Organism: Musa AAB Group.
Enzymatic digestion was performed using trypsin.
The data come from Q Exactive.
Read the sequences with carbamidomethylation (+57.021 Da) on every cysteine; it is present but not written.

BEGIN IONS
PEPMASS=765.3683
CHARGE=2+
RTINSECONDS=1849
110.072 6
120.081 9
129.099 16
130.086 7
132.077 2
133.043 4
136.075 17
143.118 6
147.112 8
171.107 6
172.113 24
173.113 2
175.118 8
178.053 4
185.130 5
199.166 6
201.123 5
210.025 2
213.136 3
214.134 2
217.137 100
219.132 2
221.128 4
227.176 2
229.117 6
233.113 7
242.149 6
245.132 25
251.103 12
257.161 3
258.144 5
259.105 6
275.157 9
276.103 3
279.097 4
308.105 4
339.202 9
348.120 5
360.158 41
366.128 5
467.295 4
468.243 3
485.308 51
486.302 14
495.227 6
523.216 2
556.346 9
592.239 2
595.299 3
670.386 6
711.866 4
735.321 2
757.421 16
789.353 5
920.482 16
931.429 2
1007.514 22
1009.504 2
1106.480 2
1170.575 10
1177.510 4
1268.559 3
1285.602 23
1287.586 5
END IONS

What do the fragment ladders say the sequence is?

The precursor, m/z 765.3683 with charge state 2+, has neutral mass 1528.722 Da.

Reading from the C-terminal end, the y series starts at water plus a proton (19.018):
y1 147.112: +128.094 = K
y? 485.308: +338.196 = a gap, not read here
y? 556.346: +71.038 = A
y? 670.386: +114.040 = N
y? 757.421: +87.035 = S
y? 920.482: +163.061 = Y
y? 1007.514: +87.032 = S
y? 1170.575: +163.061 = Y
y? 1285.602: +115.027 = D
From: last y ion; to: whole peptide (MH+); difference: 244.13 = possibly F + P, or L/I + M

Starting from a proton (1.007), the b series reads from the N-terminus:
b2 245.132: +244.125 = possibly F + P, or L/I + M
b3 360.158: +115.026 = D
b4 523.216: +163.058 = Y

Reading, N- to C-terminus: (244.125 Da)DYSYSNA(338.196 Da)K (unresolved stretches are given as masses).

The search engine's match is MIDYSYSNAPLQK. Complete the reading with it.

The gap of 244.125 is MI, calculated 244.125.
The gap of 338.196 is PLQ, calculated 338.195.
Peptide mass: 1528.723 Da (calculated).

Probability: 0.99
Assigned peaks: 147.112 = y1 +K; 485.308 = y4 +PLQ; 556.346 = y5 +A; 670.386 = y6 +N; 757.421 = y7 +S; 920.482 = y8 +Y; 1007.514 = y9 +S; 1170.575 = y10 +Y; 1285.602 = y11 +D; 245.132 = b2 +MI; 360.158 = b3 +D; 523.216 = b4 +Y; 130.086 = y1-NH3; 257.161 = y2-H2O; 258.144 = y2-NH3; 467.295 = y4-H2O; 592.239 = b5-H2O; 217.137 = a2; 495.227 = a4; 201.123 = internal ID-CO; 229.117 = internal ID; 242.149 = internal LQ; 251.103 = internal YS; 279.097 = internal DY; 339.202 = internal PLQ; 348.120 = internal DYS-H2O; 366.128 = internal DYS; 136.075 = imm Y